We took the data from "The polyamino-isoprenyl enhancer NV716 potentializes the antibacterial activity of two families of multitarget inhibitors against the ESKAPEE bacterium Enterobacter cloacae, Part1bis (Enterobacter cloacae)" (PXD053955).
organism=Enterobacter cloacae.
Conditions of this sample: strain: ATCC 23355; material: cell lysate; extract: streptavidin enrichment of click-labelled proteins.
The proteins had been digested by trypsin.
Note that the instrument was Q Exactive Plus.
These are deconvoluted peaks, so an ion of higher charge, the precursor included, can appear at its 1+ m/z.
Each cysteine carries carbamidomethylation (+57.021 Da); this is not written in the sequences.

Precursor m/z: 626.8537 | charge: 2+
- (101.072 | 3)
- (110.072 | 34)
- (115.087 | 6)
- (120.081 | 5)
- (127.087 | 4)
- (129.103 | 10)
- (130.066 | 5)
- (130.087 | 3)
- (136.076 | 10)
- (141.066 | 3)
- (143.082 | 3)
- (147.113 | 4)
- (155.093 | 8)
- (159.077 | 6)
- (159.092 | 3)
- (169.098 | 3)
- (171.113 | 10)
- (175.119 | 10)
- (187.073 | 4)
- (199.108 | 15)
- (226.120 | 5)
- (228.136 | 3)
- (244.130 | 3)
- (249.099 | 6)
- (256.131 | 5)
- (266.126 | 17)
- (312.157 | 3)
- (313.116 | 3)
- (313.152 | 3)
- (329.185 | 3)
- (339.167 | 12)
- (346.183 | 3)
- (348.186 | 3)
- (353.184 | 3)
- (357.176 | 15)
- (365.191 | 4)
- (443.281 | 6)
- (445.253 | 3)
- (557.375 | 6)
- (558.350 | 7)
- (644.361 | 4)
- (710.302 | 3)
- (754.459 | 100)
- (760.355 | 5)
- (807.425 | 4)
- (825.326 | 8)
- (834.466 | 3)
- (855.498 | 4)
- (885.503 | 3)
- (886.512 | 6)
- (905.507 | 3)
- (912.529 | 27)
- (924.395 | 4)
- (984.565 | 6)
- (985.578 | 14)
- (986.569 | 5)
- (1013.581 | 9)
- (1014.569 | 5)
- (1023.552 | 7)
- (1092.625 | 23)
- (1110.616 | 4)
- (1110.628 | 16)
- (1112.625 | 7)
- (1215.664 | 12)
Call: AAPTGTPVLVNGR (firm)
Chemical formula: C54H93N17O17
Monoisotopic mass: 1251.6935 Da
Precursor mass error: -0.5 ppm
Bond coverage: 7 of 12
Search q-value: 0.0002
Measured neutral mass: 1251.693 Da
Order not fixed by the main ion series: G5-T6, P7-L9, N11-G12
Matched peaks: {"754.459": "y7", "912.529": "y9", "1092.625": "y11-H2O", "1110.628": "y11", "357.176": "PTGT internal", "175.119": "y1", "1013.581": "y10", "115.087": "a2", "256.131": "PTG internal", "346.183": "y3", "445.253": "y4", "143.082": "b2"}